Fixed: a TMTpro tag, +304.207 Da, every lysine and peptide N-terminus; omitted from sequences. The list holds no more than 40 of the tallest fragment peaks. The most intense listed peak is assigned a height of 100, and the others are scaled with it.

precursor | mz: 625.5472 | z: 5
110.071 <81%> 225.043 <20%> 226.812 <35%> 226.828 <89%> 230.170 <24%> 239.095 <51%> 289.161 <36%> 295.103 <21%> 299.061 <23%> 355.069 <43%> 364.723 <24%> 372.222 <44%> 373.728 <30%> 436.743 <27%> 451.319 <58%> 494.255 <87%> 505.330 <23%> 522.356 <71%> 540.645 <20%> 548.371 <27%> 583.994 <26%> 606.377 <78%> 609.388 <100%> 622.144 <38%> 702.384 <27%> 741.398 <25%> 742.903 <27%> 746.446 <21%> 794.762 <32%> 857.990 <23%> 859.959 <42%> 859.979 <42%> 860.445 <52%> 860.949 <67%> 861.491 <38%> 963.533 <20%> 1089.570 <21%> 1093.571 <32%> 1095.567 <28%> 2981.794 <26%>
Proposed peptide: TVTHEDVTKEELGGATTHSAK
Posterior probability: 98%
Calculated mass: 3122.7029 Da; Error: -1.1 ppm; Source protein: Propionyl-CoA carboxylase beta chain (pccB, Q6MGR4); Residues: 208-228; Protein's organism: Bdellovibrio bacteriovorus; Observed mass: 3122.700 Da
Annotated peaks: 110.071 Imm-H, 364.723 y4-H2O²⁺, 372.222 b4²⁺, 373.728 y4²⁺, 436.743 b5²⁺, 451.319 y1, 494.255 b6²⁺, 505.330 b2, 522.356 y2, 540.645 b9³⁺, 606.377 b3, 609.388 y3, 622.144 precursor-NH3⁵⁺, 702.384 b14³⁺, 746.446 y4

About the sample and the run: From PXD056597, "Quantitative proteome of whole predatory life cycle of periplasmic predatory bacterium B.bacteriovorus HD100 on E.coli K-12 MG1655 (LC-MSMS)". The sample originates from Bdellovibrio bacteriovorus HD100. The sample: strain: HD100 and K-12 MG1655; material: cell pellet; genotype: wild type; medium: Ca/HEPES buffer. Protease: trypsin. Run on Orbitrap Fusion Lumos.